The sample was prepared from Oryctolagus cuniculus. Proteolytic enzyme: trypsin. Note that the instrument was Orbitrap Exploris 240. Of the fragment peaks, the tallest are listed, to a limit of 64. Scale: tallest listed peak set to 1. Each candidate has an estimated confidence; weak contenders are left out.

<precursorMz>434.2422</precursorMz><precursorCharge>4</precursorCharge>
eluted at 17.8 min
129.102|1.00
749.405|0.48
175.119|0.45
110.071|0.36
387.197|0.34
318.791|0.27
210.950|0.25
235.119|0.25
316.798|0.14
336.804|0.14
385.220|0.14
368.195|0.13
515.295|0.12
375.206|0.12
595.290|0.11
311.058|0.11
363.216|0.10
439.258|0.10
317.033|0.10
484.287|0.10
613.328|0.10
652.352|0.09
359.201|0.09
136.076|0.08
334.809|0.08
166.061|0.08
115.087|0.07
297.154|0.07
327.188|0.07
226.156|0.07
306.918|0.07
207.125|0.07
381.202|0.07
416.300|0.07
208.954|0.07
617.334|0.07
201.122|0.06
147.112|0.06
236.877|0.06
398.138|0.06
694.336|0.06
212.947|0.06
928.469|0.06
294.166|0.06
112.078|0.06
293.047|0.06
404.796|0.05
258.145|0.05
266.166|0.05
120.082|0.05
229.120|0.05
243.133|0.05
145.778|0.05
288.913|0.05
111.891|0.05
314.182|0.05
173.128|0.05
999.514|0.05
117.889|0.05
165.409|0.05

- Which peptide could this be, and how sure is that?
  KGQAVELMKPHKPDR (firm, 99%)

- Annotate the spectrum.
  imm H (110.071) | y1 (175.119) | b3-17 (297.154) | b3 (314.182) | int(KPH) (363.216) | b4-17 (368.195) | y6^2 (375.206) | b4 (385.220) | y3 (387.197) | y7^2 (439.258) | b5 (484.287) | y4 (515.295) | b6 (613.328) | y5 (652.352) | y6 (749.405)

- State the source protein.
  Protein phosphatase 1E (PPM1E, G1TF35), residues 238 to 252.

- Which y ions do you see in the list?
  y1, y3, y4, y5, y6 and y7.

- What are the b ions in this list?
  b3, b4, b5 and b6.

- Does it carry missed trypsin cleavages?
  Cleavage did not occur after K1; the total is 1.